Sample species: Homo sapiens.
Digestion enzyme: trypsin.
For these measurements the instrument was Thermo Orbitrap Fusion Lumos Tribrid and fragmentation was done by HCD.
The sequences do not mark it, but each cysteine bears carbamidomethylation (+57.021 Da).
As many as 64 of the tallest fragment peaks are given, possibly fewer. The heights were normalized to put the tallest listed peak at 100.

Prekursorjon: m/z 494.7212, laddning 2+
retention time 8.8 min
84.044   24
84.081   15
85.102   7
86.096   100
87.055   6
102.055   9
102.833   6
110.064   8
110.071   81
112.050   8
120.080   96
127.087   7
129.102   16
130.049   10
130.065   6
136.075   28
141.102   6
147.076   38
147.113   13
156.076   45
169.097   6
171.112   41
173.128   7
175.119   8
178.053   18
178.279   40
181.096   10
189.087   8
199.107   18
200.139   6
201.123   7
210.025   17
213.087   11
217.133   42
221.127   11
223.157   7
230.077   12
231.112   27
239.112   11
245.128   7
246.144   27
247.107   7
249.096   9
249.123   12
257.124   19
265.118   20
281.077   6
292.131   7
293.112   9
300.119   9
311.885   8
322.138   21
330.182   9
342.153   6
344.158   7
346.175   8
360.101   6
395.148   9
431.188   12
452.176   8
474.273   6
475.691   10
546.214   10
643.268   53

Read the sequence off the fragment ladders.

The precursor, m/z 494.7212 with charge state 2+, has neutral mass 987.428 Da.

Reading from the C-terminal end, the y series starts at water plus a proton (19.018):
y1 156.076: +137.058 = H
y2 257.124: +101.048 = T
y3 344.158: +87.034 = S
y4 431.188: +87.030 = S
y5 546.214: +115.026 = D
y6 643.268: +97.054 = P
The whole peptide (MH+) lies 345.17 above the last y ion, matching an unresolved gap

For the b series, read from the N-terminus and start from a proton (1.007):
b2 199.107: +198.100 = a gap consistent with P + T
b3 346.175: +147.068 = F

From these steps alone: [198.100 Da]FPDSSTH.

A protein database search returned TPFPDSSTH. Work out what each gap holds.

- TP: calculated 198.100, observed 198.100
Peptide mass: 987.430 Da (calculated).

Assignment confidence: very high
Peak identities: y(1) at 156.08; y(2) at 257.12; y(3) at 344.16; y(4) at 431.19; y(5) at 546.21; y(6) at 643.27; y(6)++ at 322.14; b(2) at 199.11; b(3) at 346.18; y(2)-H2O at 239.11; b(2)-H2O at 181.10; a(2) at 171.11; PDS internal at 300.12; imm H at 110.07; imm F at 120.08